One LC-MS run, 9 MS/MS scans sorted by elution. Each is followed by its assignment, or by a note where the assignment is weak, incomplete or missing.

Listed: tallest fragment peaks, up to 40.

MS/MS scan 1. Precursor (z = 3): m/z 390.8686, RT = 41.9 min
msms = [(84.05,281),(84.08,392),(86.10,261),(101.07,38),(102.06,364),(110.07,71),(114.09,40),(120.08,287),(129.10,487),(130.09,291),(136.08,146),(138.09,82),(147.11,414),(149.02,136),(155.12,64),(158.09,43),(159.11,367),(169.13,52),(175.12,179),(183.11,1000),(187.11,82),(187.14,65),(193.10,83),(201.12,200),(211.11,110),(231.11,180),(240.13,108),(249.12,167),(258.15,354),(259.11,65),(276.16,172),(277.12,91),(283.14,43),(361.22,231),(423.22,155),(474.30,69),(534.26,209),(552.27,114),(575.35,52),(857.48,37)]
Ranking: {"GYLPVHNNEK": "60%"}
Explained peaks:
| m/z | ion |
|---|---|
| 129.10 | y1-H2O+ |
| 147.11 | y1+ |
| 84.08 | Imm-K-NH3 |
| 102.06 | Imm-E |
| 258.15 | y2-H2O+ |
| 130.09 | y1-NH3+ |
| 84.05 | Imm-E-H2O |
| 86.10 | Imm-L/I |
| 276.16 | y2+ |
| 136.08 | Imm-Y |
| 193.10 | a2+ |
| 110.07 | Imm-H |

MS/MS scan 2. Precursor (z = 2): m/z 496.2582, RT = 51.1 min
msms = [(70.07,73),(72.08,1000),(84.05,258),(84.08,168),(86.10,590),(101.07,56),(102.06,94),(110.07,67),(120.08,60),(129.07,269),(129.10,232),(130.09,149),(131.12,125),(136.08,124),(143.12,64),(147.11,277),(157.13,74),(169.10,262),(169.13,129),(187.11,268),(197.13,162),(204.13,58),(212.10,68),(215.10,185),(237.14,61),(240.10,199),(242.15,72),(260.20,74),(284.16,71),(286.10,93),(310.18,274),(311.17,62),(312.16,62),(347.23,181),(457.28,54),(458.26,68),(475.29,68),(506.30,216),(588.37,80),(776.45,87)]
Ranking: {"EQLDPVYK": "98%"}
Explained peaks:
| m/z | ion |
|---|---|
| 72.08 | Imm-V |
| 86.10 | Imm-L/I |
| 147.11 | y1+ |
| 310.18 | y2+ |
| 84.05 | Imm-E-H2O |
| 129.10 | y1-H2O+ |
| 506.30 | y4+ |
| 240.10 | b2-H2O+ |
| 84.08 | Imm-K-NH3 |
| 197.13 | internal-PV |
| 130.09 | y1-NH3+ |
| 169.13 | internal-PV-CO |
| 136.08 | Imm-Y |
| 102.06 | a1+ |
| 70.07 | Imm-P |
| 242.15 | internal-QL |
| 312.16 | internal-DPV |
| 311.17 | y5++ |
| 101.07 | Imm-Q |
Probably co-isolated: VDSTLQSLK, charge 2, m/z 495.78; its peaks: b2+ 215.10, y2+ 260.20, y3+ 347.23, y4+ 475.29, y5+ 588.37, y7+ 776.45

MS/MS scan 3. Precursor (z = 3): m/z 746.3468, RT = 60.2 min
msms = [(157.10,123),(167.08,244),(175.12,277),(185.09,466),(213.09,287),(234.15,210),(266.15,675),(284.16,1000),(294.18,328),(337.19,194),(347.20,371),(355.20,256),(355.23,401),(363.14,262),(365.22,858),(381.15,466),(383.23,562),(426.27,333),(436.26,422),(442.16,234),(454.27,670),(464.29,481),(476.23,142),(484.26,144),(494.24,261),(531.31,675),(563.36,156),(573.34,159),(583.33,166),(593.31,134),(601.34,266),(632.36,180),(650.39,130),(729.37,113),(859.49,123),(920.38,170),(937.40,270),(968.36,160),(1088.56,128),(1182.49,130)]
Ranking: {"ENHIVDDNPDNDINTPSLSK": "90%"}
Explained peaks:
| m/z | ion |
|---|---|
| 531.31 | y5+ |
| 381.15 | b3+ |
| 937.40 | b8+ |
| 363.14 | b3-H2O+ |
| 494.24 | b4+ |
| 442.16 | internal-DDNP |
| 234.15 | y2+ |
| 632.36 | y6+ |
| 920.38 | b8-NH3+ |
| 476.23 | b4-H2O+ |
| 593.31 | b5+ |
| 1088.56 | y10+ |
| 859.49 | y8+ |

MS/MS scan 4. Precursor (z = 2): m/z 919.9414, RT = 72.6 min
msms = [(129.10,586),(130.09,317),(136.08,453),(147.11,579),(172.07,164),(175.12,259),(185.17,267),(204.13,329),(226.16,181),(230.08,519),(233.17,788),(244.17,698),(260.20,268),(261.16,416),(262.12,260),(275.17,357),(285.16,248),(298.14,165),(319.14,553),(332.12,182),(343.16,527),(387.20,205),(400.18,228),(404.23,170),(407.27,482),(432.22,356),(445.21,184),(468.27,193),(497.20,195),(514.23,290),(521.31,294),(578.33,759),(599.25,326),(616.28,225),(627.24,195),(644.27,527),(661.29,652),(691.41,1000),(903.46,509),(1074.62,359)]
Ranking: {"FLFNNTSEHTMEIAGK": "90%"}
Explained peaks:
| m/z | ion |
|---|---|
| 233.17 | a2+ |
| 129.10 | y1-H2O+ |
| 147.11 | y1+ |
| 261.16 | b2+ |
| 275.17 | y3+ |
| 204.13 | y2+ |
| 130.09 | y1-NH3+ |

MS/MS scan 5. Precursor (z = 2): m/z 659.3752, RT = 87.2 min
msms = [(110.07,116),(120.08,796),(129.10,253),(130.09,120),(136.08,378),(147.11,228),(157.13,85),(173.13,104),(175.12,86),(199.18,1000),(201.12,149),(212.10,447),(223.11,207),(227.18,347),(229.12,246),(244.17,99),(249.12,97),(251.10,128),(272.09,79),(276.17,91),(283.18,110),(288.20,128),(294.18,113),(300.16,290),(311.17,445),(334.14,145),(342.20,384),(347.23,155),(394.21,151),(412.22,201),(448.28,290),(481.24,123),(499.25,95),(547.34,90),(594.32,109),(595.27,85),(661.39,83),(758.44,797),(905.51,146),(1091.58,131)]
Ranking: {"ILDAFPNVTSIK": "99%"}
Explained peaks:
| m/z | ion |
|---|---|
| 199.18 | a2+ |
| 758.44 | y7+ |
| 120.08 | Imm-F |
| 212.10 | internal-PN |
| 311.17 | internal-PNV |
| 342.20 | b3+ |
| 227.18 | b2+ |
| 448.28 | y4+ |
| 300.16 | internal-LDA |
| 129.10 | y1-H2O+ |
| 229.12 | internal-LD |
| 147.11 | y1+ |
| 412.22 | internal-PNVT |
| 347.23 | y3+ |
| 201.12 | internal-VT |
| 905.51 | y8+ |
| 334.14 | internal-DAF |
| 1091.58 | y10+ |
| 130.09 | y1-NH3+ |
| 594.32 | y11-NH3++ |
| 173.13 | internal-VT-CO |
| 499.25 | internal-PNVTS |
| 547.34 | y5+ |
| 661.39 | y6+ |

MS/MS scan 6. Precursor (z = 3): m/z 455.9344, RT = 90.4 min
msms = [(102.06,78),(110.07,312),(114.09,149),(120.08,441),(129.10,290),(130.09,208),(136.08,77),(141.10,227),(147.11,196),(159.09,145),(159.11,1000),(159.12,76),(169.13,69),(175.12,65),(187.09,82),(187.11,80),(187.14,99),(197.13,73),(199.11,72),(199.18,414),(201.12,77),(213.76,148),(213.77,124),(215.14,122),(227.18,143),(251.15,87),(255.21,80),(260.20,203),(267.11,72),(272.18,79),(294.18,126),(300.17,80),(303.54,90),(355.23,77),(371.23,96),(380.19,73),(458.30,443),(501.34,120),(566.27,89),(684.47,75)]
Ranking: {"SVLWEHIIQLK": "90%"}
Explained peaks:
| m/z | ion |
|---|---|
| 159.11 | a2+ |
| 110.07 | Imm-H |
| 129.10 | y1-H2O+ |
| 130.09 | y1-NH3+ |
| 260.20 | y2+ |
| 147.11 | y1+ |
| 159.09 | Imm-W |
| 501.34 | y4+ |
| 371.23 | y3-NH3+ |
| 566.27 | internal-LWEH |
| 187.11 | b2+ |
| 102.06 | Imm-E |
| 355.23 | internal-IIQ |
| 380.19 | internal-EHI |

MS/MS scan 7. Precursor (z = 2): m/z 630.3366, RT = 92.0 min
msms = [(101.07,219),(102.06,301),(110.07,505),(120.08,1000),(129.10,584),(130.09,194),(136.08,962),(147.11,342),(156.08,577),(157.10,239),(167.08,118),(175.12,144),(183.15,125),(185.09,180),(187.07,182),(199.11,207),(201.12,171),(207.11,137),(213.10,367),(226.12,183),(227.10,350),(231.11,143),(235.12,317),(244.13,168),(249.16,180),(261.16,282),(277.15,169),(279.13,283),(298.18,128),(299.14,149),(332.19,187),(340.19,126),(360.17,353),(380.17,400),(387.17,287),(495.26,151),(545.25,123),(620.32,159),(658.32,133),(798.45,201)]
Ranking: {"(-17.03)-QFQIGVVAETGK": "45%", "TPIEERKEEK picked at isotope +1": "5%"}
Explained peaks under the best match:
| m/z | ion |
|---|---|
| 120.08 | Imm-F |
| 129.10 | y1-H2O+ |
| 147.11 | y1+ |
| 102.06 | Imm-E |
| 387.17 | b3+ |
| 101.07 | Imm-Q |
| 130.09 | y1-NH3+ |
| 231.11 | a2+ |
Probably co-isolated: HPYFYAPELLYYANK, charge 3, m/z 630.31; its peaks: b2+ 235.12, y2+ 261.16, y3+ 332.19, y4+ 495.26, b4+ 545.25, y5+ 658.32

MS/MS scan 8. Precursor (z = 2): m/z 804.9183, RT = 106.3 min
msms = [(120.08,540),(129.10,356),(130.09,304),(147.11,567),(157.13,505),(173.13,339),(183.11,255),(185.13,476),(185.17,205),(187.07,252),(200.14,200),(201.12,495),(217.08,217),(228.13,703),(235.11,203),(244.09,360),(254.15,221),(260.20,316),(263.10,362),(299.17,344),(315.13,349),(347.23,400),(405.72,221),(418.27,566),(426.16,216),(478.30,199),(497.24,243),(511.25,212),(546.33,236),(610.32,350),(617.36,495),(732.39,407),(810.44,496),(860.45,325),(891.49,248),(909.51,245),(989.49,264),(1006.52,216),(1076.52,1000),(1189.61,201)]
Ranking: {"FDINIDGLQDAFIK": "90%"}
Explained peaks:
| m/z | ion |
|---|---|
| 147.11 | y1+ |
| 120.08 | Imm-F |
| 263.10 | b2+ |
| 129.10 | y1-H2O+ |
| 315.13 | internal-QDA |
| 299.17 | internal-GLQ |
| 260.20 | y2+ |
| 130.09 | y1-NH3+ |
| 989.49 | y9-NH3+ |
| 891.49 | y8+ |
| 1006.52 | y9+ |
| 235.11 | a2+ |
| 478.30 | y4+ |
Probably co-isolated: LAGEGTVVTVLNAISEQDAQASIK, charge 3, m/z 805.43; its peaks: b2+ 185.13, y3+ 347.23, y4+ 418.27, y5+ 546.33, y6+ 617.36, y7+ 732.39, y8+ 860.45, y10+ 1076.52, y11+ 1189.61

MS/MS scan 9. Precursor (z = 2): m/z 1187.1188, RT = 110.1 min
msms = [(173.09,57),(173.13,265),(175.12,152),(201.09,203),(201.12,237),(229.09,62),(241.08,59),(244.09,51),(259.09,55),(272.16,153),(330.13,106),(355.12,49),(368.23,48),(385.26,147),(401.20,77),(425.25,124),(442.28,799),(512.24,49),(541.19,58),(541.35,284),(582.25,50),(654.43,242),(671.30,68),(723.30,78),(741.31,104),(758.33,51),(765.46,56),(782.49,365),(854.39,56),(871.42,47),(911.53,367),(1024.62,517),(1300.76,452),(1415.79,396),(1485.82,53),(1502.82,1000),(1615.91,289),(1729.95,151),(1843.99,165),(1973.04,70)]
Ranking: {"SIAEENNLSDLYLEQLVGPLR": "99%"}
Explained peaks:
| m/z | ion |
|---|---|
| 1502.82 | y13+ |
| 442.28 | y4+ |
| 1024.62 | y9+ |
| 1300.76 | y11+ |
| 1415.79 | y12+ |
| 911.53 | y8+ |
| 782.49 | y7+ |
| 1615.91 | y14+ |
| 541.35 | y5+ |
| 173.13 | a2+ |
| 654.43 | y6+ |
| 201.12 | b2+ |
| 201.09 | internal-AE |
| 1843.99 | y16+ |
| 272.16 | b3+ |
| 175.12 | y1+ |
| 1729.95 | y15+ |
| 385.26 | y3+ |
| 425.25 | y4-NH3+ |
| 330.13 | internal-AEE |
| 741.31 | b7-NH3+ |
| 401.20 | b4+ |
| 1973.04 | y17+ |
| 229.09 | internal-NN |
| 241.08 | internal-EE-H2O |
| 173.09 | internal-AE-CO |
| 765.46 | y7-NH3+ |
| 854.39 | b8-NH3+ |
| 259.09 | internal-EE |
| 758.33 | b7+ |
| 244.09 | internal-EN |
| 512.24 | b5-H2O+ |
| 368.23 | y3-NH3+ |
| 871.42 | b8+ |

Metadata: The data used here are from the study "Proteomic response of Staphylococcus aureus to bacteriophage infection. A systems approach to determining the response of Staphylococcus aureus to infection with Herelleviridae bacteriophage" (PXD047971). This sample is of Staphylococcus aureus origin. Experimental condition: strain: SA191REV (sequence type 239); material: cells; medium: LB. The peptides come from proteins digested with trypsin. Which instrument? Q Exactive HF.